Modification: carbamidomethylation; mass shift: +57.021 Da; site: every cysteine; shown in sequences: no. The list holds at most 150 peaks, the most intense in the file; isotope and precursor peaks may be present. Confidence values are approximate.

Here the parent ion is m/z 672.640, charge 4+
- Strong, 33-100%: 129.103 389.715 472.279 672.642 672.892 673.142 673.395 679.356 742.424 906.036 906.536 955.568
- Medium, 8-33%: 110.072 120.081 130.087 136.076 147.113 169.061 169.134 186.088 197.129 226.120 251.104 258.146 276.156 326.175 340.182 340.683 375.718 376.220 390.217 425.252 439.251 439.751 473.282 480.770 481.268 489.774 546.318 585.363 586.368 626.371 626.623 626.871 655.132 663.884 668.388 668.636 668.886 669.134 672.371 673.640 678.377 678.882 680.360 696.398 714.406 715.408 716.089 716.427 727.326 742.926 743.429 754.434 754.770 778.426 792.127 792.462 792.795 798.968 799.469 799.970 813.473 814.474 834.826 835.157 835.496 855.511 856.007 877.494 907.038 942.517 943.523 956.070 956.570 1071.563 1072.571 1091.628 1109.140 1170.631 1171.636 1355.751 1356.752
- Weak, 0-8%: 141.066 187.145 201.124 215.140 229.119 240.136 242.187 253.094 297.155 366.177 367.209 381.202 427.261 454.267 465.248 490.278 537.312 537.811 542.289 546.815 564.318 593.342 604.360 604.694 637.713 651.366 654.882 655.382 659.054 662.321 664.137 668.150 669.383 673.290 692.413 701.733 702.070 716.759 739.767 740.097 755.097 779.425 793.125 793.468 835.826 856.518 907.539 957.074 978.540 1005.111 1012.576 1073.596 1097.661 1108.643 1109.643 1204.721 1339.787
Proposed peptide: ANKLDHVVTIIKGKVEEVELPVEK
Posterior probability: 99%
Next best: none
Modifications: none
Molecular formula: C121H207N31O37
Calculated monoisotopic mass: 2686.5269 Da
Intensity explained: 87%
Bond coverage: 21 of 23
Source protein: Protein arginine N-methyltransferase 1 (PRMT1, Q99873)
Protein positions: 132-155
Measured neutral mass: 2686.531 Da
Order not fixed by the main ion series: G13-K14, P21-V22
Fragment assignments: p^4 isotope 672.892; p^4 2nd isotope 673.142; p^4 672.642; y4 472.279; y1-H2O 129.103; b6 679.356; y16^2 isotope 906.536; p^4 3rd isotope 673.395; y16^2 906.036; y17^2 955.568; y13^2 742.424; b7^2 389.715; y6 714.406; y17^2 isotope 956.070; p-NH3^4 668.388; y14^2 798.968; b6^2 340.182; y5 585.363; y21^3 isotope 792.462; y14^2 isotope 799.469; p-NH3^4 2nd isotope 668.886; y13^2 isotope 742.926; y2 276.156; y16^2 2nd isotope 907.038; b7 778.426; y2-H2O 258.146; y17^2 2nd isotope 956.570; y21^3 792.127; y7 813.473; y1 147.113; y4 isotope 473.282; y21^3 2nd isotope 792.795; p-NH3^4 isotope 668.636; y9 1071.563; b8^2 439.251; y8 942.517; internal PVE 326.175; y22^3 834.826; y12^2 678.377; b6 isotope 680.360; y22^3 isotope 835.157; b9-H2O^2 480.770; y15^2 855.511; b9^2 489.774; y10 1170.631; b2 186.088; y19^3 isotope 716.427; b7^2 isotope 390.217; y12 1355.751; y22^3 2nd isotope 835.496; y1-NH3 130.087; y20^3 754.434; y14^2 2nd isotope 799.970; y15^2 isotope 856.007; y22^4 626.371; y6 isotope 715.408; p-NH3^4 3rd isotope 669.134; y20^3 isotope 754.770; y13^2 2nd isotope 743.429; y19^3 716.089; y10 isotope 1171.636; y23^4 isotope 655.132; b6^2 isotope 340.683; y12^2 isotope 678.882; b8^2 isotope 439.751; internal PV 197.129; y9 isotope 1072.571; b8 877.494; b10 1091.628; internal PV-CO 169.134; y8 isotope 943.523; y12 isotope 1356.752; b20^2 isotope 1109.140; y22^4 2nd isotope 626.871; b10^2 546.318; y5 isotope 586.368; y7 isotope 814.474; y22^4 isotope 626.623; b2-NH3 169.061; y6-H2O 696.398; immonium H 110.072; b9-H2O^2 isotope 481.268; b19^3 isotope 702.070; internal TI 215.140; b3-NH3 297.155; y17^2 3rd isotope 957.074; internal DH 253.094; b20^2 2nd isotope 1109.643; y19^3 2nd isotope 716.759; b7 isotope 779.425; internal LD 229.119; y21^3 3rd isotope 793.125; y16^3 isotope 604.694; internal VT 201.124; internal KL 242.187; b9 978.540; b10-H2O^2 isotope 537.811; b20^2 1108.643; internal TI-CO 187.145; y23^4 2nd isotope 655.382; internal LDH 366.177; y23^4 654.882; y18^2 1005.111; b7-NH3^2 381.202; b9^2 isotope 490.278; b11 1204.721; b10-H2O^2 537.312; internal LDHV 465.248; b19^3 701.733; y22^3 3rd isotope 835.826; b10^2 isotope 546.815; y16^2 3rd isotope 907.539; y4-H2O 454.267; y16^3 604.360

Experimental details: Sample organism: Homo sapiens. Proteins were cut into peptides with trypsin. Frag. method: HCD.